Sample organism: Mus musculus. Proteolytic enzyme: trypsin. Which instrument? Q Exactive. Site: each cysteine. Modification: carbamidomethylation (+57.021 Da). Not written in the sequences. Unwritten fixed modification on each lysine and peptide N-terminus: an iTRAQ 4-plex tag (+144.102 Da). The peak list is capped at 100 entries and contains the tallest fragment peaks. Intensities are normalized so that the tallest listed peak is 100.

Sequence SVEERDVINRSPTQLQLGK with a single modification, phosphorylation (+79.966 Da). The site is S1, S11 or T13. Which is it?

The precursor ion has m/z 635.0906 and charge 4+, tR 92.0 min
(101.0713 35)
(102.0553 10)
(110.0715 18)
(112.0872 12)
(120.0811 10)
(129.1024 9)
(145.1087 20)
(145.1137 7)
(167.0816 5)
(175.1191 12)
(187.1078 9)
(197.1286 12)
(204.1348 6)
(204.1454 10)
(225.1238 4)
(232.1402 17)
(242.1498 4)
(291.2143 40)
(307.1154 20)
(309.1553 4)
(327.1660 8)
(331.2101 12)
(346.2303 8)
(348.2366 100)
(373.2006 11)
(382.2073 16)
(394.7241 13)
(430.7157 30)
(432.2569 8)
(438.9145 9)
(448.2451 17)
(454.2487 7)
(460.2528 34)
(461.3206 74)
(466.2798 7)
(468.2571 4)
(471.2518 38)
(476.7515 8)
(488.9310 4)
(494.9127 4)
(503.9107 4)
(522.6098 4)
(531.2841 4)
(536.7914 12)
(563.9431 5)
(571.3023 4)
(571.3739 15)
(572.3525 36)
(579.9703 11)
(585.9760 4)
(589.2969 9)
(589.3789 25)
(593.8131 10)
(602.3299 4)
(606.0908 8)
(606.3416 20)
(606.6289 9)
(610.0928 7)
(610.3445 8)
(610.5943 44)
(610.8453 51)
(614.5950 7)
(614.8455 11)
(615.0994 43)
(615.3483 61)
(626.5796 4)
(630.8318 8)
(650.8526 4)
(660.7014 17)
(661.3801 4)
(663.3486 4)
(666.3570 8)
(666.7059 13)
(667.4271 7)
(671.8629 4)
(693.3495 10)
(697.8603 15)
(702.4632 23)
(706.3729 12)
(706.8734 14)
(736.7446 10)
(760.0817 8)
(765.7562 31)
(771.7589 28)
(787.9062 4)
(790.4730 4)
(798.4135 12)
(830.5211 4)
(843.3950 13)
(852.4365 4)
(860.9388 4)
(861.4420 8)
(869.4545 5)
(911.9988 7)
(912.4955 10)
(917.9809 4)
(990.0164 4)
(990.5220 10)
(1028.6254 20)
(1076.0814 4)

Putting the modification on S11 matches b_11^3+ at 503.9107 and y_8 at 1028.6254; putting it on T13 does not. Putting the modification on S11 matches b_6^2+ at 430.7157, b_10^3+ at 448.2451 and b_3 at 460.2528; putting it on S1 does not. S11 is the site: SVEERDVINRS(ph)PTQLQLGK.

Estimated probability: 0.98
Assignments:
* 101.0713 = Q immonium
* 102.0553 = E immonium
* 112.0872 = R-NH3 immonium
* 145.1087 = tag ion
* 204.1454 = a_1
* 232.1402 = b_1
* 242.1498 = int. QL
* 291.2143 = y_1
* 309.1553 = int. PTQ-H2O
* 327.1660 = int. PTQ
* 331.2101 = b_2
* 348.2366 = y_2
* 373.2006 = b_5^2+
* 430.7157 = b_6^2+
* 432.2569 = a_3
* 448.2451 = b_10^3+
* 460.2528 = b_3
* 461.3206 = y_3
* 503.9107 = b_11^3+
* 536.7914 = b_8^2+
* 572.3525 = y_4-NH3
* 589.2969 = b_4
* 589.3789 = y_4
* 593.8131 = b_9^2+
* 610.5943 = parent-H3PO4^4+
* 610.8453 = parent-H3PO4^4+ M+1
* 630.8318 = parent-NH3^4+
* 663.3486 = b_10-NH3^2+
* 671.8629 = b_10^2+
* 702.4632 = y_5
* 706.3729 = b_11-H3PO4^2+
* 706.8734 = b_11-H3PO4^2+ M+1
* 790.4730 = y_13-H3PO4^2+
* 830.5211 = y_6
* 843.3950 = b_6-NH3
* 869.4545 = b_14-H3PO4^2+
* 990.0164 = b_16-H3PO4^2+
* 1028.6254 = y_8